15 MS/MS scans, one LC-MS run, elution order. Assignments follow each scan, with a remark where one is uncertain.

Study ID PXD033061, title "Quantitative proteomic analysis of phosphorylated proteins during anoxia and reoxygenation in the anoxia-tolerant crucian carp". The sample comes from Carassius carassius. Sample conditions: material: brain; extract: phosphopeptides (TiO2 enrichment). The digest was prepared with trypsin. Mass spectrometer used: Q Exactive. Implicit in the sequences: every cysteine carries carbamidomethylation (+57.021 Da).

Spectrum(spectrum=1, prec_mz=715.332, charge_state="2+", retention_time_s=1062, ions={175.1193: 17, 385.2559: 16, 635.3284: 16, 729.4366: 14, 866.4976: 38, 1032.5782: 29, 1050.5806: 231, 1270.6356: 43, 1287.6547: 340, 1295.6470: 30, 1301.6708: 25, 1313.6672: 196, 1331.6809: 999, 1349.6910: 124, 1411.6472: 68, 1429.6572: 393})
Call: (-17.03)-QTS(+79.97)PSHSTRPIR - 80%; else (-17.03)-QT(+79.97)SPSHSTRPIR - 10%
Same sequence; the site is what is uncertain.
Peak identities, taking the likeliest candidate:
1429.66 → p
1050.58 → y9
866.50 → y7
1032.58 → y9-H2O
175.12 → y1
385.26 → y3
729.44 → y6

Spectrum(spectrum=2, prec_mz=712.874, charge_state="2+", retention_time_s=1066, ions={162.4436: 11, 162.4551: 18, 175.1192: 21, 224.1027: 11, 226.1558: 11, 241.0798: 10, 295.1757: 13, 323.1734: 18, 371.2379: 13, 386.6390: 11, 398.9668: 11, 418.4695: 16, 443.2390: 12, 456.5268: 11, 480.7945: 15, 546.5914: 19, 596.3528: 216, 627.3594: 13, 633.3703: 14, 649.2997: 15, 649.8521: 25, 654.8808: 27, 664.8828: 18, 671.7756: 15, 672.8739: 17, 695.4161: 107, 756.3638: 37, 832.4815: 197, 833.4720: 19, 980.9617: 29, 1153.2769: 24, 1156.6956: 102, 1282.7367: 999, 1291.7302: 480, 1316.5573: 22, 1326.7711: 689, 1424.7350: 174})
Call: T(+79.97)SPVKHVPQPVR - 55%; else TS(+79.97)PVKHVPQPVR - 45%
Same sequence; the site is what is uncertain.
Peak identities, taking the likeliest candidate:
596.35 → y5
832.48 → y7
1424.74 → p
695.42 → y6
1156.70 → y10
175.12 → y1
480.79 → y8 2+
371.24 → y3

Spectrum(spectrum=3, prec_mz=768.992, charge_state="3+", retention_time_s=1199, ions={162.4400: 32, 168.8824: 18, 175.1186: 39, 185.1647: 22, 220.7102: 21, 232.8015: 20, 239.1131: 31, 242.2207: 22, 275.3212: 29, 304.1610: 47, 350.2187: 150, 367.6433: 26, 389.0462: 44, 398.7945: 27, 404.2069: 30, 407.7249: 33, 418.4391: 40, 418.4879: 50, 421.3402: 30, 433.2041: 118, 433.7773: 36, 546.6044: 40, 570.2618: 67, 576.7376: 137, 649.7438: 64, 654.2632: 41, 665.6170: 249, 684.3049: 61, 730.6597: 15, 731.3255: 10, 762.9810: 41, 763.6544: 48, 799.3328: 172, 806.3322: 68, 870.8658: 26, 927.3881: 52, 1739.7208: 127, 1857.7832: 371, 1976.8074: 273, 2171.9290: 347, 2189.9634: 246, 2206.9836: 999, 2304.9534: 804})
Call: VLHTQQS(+79.97)FDQNQDNHEER - 65%; else VLHT(+79.97)QQSFDQNQDNHEER - 25%
Same sequence; the site is what is uncertain.
Peak identities, taking the likeliest candidate:
2304.95 → p
1857.78 → y15-H3PO4
799.33 → y6
350.22 → b3
576.74 → y9-NH3 2+
433.20 → y3
570.26 → y4
684.30 → y5
927.39 → y7
304.16 → y2
762.98 → p-H2O 3+
175.12 → y1
185.16 → a2

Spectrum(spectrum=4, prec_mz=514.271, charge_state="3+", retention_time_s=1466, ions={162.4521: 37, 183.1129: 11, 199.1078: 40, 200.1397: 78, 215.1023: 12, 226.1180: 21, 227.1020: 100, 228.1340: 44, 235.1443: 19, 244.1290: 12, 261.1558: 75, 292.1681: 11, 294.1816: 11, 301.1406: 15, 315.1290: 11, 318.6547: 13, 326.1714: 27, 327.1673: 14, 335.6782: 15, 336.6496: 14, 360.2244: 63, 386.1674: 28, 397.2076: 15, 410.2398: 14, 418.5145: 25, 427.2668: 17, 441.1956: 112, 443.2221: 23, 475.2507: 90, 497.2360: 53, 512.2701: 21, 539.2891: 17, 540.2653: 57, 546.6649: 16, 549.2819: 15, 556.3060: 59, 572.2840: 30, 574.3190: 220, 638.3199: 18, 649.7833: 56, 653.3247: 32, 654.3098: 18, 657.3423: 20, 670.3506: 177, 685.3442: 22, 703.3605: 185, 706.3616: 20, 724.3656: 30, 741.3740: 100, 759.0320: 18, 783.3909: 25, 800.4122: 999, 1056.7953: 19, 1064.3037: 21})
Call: NLKAENAPEVDVNK - 99%
Peak identities:
800.41 → y7
574.32 → y5
703.36 → y6
670.35 → b6
441.20 → int(PEVD)
227.10 → int(PE)
475.25 → y4
200.14 → a2
261.16 → y2
360.22 → y3
556.31 → b5
540.27 → int(PEVDV)
228.13 → b2
199.11 → int(PE-CO)
653.32 → b6-NH3
724.37 → b7-NH3
386.17 → int(AENA)
326.17 → int(PEV)
783.39 → y7-NH3
443.22 → int(KAEN)
685.34 → y6-H2O
657.34 → y12 2+
654.31 → int(PEVDVN)
427.27 → b4
397.21 → int(APEV)
335.68 → b6 2+
327.17 → b6-NH3 2+
410.24 → b4-NH3
215.10 → int(VD)
244.13 → y2-NH3
315.13 → int(AEN)

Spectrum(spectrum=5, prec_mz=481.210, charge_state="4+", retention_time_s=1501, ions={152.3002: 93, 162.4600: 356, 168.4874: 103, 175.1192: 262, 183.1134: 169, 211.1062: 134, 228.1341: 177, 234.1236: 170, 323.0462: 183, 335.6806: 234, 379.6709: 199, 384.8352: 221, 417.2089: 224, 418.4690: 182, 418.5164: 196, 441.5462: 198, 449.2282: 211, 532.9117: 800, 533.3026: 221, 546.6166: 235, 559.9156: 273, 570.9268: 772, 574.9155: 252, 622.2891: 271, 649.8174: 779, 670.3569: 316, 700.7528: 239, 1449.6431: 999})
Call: LNFS(+79.97)HGSHEYHGDTIK - 80%; else LNFSHGS(+79.97)HEYHGDTIK - 5%
Same sequence; the site is what is uncertain.
Peak identities, taking the likeliest candidate:
1449.64 → y13-H3PO4
670.36 → y6
622.29 → y11 2+
335.68 → y6 2+
417.21 → y7 2+
533.30 → y5
228.13 → b2
211.11 → b2-NH3

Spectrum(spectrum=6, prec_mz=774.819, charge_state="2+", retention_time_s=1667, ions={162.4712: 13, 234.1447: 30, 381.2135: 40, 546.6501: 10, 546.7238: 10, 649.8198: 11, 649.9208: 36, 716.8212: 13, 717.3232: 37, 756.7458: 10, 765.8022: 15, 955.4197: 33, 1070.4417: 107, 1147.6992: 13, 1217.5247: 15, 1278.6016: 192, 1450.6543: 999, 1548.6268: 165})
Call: GDGS(+79.97)RENSAVDFSK - 45%; else GDGSRENS(+79.97)AVDFSK - 45%
Same sequence; the site is what is uncertain.
Peak identities, taking the likeliest candidate:
1278.60 → y12-H3PO4
1548.63 → p
1070.44 → b11-H3PO4
381.21 → y3
955.42 → b10-H3PO4
234.14 → y2
765.80 → p-H2O 2+
1217.52 → b12-H3PO4

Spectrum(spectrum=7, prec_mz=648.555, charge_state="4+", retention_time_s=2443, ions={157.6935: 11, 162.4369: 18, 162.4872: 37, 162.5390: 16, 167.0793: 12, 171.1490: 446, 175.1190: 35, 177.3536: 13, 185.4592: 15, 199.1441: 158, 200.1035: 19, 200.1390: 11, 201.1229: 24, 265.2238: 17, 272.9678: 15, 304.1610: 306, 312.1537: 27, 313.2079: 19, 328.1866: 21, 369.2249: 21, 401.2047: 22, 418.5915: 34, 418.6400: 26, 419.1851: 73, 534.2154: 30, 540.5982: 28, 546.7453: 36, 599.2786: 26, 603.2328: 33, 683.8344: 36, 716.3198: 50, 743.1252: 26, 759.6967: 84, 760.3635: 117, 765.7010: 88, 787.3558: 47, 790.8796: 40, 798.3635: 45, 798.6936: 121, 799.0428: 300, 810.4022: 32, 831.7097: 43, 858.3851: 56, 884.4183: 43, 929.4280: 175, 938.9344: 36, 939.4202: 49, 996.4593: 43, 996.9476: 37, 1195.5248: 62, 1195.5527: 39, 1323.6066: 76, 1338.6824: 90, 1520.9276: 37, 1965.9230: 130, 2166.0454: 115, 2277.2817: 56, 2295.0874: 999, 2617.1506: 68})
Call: VVESLAQAEKDKHEAAALS(+79.97)DDER - 99%
Peak identities:
2295.09 → y21-H3PO4
171.15 → a2
304.16 → y2
929.43 → y9-H3PO4
199.14 → b2
1965.92 → y18-H3PO4
798.69 → y21 3+ isotope
2166.05 → y20-H3PO4
419.19 → y3
1195.52 → y11-H3PO4
716.32 → y6-H3PO4
787.36 → y7-H3PO4
798.36 → y21 3+
175.12 → y1
603.23 → y5-H3PO4
534.22 → y4
201.12 → int(SL)
401.20 → int(ESLA)
328.19 → b3
200.10 → int(AQ)

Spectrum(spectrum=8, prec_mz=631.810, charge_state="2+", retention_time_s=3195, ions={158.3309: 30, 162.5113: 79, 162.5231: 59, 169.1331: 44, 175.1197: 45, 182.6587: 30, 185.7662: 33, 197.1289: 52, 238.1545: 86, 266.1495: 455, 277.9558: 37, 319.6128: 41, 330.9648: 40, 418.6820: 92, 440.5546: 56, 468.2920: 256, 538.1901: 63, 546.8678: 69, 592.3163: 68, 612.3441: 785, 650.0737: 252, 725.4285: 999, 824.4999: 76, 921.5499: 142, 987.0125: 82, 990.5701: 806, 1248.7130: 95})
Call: SSS(+79.97)PVIGSPPVR - 85%; else S(+79.97)SSPVIGSPPVR - 10%; else SS(+79.97)SPVIGSPPVR - 5%
Same sequence; the site is what is uncertain.
Peak identities, taking the likeliest candidate:
725.43 → y7
990.57 → y10-H3PO4
612.34 → y6
468.29 → y4
921.55 → y9
824.50 → y8
538.19 → b5
197.13 → int(PV)
175.12 → y1
169.13 → int(PV-CO)

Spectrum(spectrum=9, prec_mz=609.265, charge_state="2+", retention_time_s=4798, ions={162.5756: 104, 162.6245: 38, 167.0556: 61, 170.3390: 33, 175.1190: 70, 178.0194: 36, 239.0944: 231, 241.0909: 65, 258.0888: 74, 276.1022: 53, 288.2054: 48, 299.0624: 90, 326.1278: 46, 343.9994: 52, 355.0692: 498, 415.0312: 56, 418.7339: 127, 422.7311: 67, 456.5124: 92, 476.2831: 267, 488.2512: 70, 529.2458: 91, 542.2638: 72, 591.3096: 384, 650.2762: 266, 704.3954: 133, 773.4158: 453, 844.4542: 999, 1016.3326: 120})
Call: GSMAS(+79.97)LDSTLR - 99%
Peak identities:
844.45 → y8-H3PO4
773.42 → y7-H3PO4
591.31 → y5
476.28 → y4
704.40 → y6
529.25 → b6-H3PO4
258.09 → b3-H2O
488.25 → y9-H3PO4 2+
175.12 → y1
422.73 → y8-H3PO4 2+
276.10 → b3
288.21 → y2

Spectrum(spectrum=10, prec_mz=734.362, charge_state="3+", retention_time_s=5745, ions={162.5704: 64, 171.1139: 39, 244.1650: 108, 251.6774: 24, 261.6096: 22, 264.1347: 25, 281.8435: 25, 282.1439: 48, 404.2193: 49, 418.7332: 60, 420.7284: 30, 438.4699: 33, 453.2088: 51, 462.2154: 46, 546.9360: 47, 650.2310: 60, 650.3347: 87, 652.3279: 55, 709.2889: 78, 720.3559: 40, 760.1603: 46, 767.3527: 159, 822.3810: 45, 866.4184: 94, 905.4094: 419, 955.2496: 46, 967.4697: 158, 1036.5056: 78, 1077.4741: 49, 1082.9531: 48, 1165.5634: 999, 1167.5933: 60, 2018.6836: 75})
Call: KLS(+79.97)GDQITLPTTVDYSSAPK - 90%
Peak identities:
1165.56 → y11
905.41 → b8-H2O
767.35 → y7
967.47 → y9
244.17 → y2
866.42 → y8
709.29 → b6
1036.51 → b9
652.33 → y6
453.21 → b8-H2O 2+
462.22 → b8 2+
822.38 → b7

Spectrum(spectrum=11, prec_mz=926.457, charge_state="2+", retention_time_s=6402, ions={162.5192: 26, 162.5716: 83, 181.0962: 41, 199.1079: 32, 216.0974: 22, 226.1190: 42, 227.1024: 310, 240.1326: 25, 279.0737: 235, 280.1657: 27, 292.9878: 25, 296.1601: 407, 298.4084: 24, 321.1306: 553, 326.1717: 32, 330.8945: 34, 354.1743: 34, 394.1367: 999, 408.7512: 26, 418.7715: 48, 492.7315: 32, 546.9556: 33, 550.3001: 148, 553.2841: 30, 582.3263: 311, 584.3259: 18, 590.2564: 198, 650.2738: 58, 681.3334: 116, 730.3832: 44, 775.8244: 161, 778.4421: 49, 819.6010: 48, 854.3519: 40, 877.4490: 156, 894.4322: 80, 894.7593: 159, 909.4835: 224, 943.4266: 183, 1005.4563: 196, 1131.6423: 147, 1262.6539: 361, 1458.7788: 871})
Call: GAKPEVPVMPQGAPVPT(+79.97)P - 90%
Peak identities:
394.14 → y3
1458.78 → b15
296.16 → y3-H3PO4
1262.65 → b13
582.33 → b6
227.10 → int(PE)
279.07 → y2-H2O
909.48 → b9
590.26 → y5
943.43 → y9
550.30 → int(PQGAPV)
778.44 → b8
226.12 → int(PQ)
354.17 → int(PQGA)
199.11 → y2-H3PO4
326.17 → int(PEV)
240.13 → b3-NH3

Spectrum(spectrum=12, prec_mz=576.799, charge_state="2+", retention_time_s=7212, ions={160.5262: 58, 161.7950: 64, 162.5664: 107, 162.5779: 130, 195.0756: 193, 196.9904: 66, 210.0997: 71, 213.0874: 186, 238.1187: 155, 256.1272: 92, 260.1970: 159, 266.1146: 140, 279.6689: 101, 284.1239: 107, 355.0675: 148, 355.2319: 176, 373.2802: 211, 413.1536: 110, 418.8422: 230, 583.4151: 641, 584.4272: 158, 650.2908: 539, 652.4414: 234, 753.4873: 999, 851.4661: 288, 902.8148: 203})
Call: (+42.01)-TSATS(+79.97)PILLK - 98%
Peak identities:
753.49 → y7-H3PO4
583.42 → y5
851.47 → y7
652.44 → y6-H3PO4
373.28 → y3
213.09 → b2-H2O
260.20 → y2
284.12 → b3-H2O

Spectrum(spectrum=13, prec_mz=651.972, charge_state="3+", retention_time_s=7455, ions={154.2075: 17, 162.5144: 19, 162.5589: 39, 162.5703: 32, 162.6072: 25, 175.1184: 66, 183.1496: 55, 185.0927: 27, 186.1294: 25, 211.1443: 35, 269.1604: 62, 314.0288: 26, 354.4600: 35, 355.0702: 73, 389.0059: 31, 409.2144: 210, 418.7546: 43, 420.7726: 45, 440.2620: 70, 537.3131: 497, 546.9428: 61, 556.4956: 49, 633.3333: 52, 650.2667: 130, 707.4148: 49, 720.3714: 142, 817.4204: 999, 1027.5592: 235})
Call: ASS(+79.97)PGSSSSVPLPSVMLDR - 30%; else ASSPGSSSS(+79.97)VPLPSVMLDR - 20%; else AS(+79.97)SPGSSSSVPLPSVMLDR - 10%; else ASSPGSS(+79.97)SSVPLPSVMLDR - 10%; else something else - 30%
Same sequence; the site is what is uncertain.
Peak identities, taking the likeliest candidate:
817.42 → y7
1027.56 → y9
409.21 → y7 2+
720.37 → y6
175.12 → y1
183.15 → int(PL-CO)
633.33 → y5
211.14 → int(PL)
185.09 → int(PS)

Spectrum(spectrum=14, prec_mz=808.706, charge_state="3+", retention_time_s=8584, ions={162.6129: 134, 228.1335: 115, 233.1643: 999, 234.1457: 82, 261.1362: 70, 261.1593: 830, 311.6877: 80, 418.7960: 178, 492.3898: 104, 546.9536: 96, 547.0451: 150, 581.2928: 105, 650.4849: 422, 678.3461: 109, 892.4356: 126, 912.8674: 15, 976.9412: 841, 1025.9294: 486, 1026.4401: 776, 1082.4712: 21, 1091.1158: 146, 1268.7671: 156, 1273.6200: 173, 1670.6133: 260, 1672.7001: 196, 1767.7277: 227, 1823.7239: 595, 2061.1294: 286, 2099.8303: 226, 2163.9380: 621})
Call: LFIGGLSYDTTEHS(+79.97)LEEAFSK - 80%; else LFIGGLSYDTTEHSLEEAFS(+79.97)K - 5%; else something else - 15%
Same sequence; the site is what is uncertain.
Peak identities, taking the likeliest candidate:
233.16 → a2
976.94 → y18-H3PO4 2+
261.16 → b2
1026.44 → y18 2+ isotope
2163.94 → y19
1823.72 → y15
1025.93 → y18 2+
892.44 → y8-H3PO4
228.13 → int(IGG)
581.29 → y5
234.15 → y2
1082.47 → y19 2+

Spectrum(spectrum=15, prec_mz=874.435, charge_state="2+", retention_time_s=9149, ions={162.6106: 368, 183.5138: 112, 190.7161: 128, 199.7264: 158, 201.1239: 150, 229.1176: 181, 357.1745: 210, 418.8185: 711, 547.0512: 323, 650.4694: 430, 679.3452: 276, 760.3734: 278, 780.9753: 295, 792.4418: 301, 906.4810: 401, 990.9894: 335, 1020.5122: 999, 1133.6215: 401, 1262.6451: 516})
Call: DLQEEINNLYNNIR - 99%
Peak identities:
1020.51 → y8
1262.65 → y10
1133.62 → y9
906.48 → y7
792.44 → y6
760.37 → y12 2+
679.35 → y5
357.17 → b3
229.12 → b2
201.12 → a2